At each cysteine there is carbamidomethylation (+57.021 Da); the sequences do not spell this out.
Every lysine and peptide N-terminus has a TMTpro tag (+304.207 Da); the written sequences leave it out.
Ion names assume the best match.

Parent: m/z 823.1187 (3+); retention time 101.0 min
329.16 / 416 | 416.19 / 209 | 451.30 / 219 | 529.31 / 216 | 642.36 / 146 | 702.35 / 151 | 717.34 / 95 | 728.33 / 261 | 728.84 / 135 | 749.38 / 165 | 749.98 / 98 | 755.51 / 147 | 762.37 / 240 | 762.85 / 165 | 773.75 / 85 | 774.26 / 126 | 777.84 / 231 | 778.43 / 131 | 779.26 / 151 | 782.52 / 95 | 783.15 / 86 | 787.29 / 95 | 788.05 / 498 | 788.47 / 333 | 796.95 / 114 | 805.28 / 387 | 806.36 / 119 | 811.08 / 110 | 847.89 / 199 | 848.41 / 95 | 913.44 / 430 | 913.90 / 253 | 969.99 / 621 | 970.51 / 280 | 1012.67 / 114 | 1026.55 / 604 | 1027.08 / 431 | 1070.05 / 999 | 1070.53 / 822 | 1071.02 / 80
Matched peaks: 329.16 [y3 +GPR] | 416.19 [y4 +S] | 529.31 [y5 +L] | 642.36 [y6 +L] | 755.51 [y7 +L] | 1012.67 [y10 +VSA] | 728.33 [b11++] | 777.84 [b12++ +V] | 913.90 [b15++ +SAL] | 969.99 [b16++ +L] | 1026.55 [b17++ +L] | 1070.05 [b18++ +S] | 847.89 [b14-H2O++]
Best hit: VEIDASSSSQFVSALLLSGPR
How sure: strong, 90%
Formula: C102[13C]7H180N26[15N]2O36 | Mass error: +2.1 ppm | Bonds covered: 7 of 20 | Taxon: Streptomyces formicae

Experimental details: Material from Streptomyces formicae was analysed. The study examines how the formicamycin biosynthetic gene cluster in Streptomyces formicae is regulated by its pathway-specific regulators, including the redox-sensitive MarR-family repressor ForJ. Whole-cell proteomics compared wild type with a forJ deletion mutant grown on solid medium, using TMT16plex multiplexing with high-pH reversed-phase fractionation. Sample details: material: whole-cell biomass; medium: SFM agar; time: 5 days growth. The peptides result from digestion with trypsin. Fragmentation by CID; spectra measured on Orbitrap Eclipse. Fragment m/z values are accurate only to about 0.5.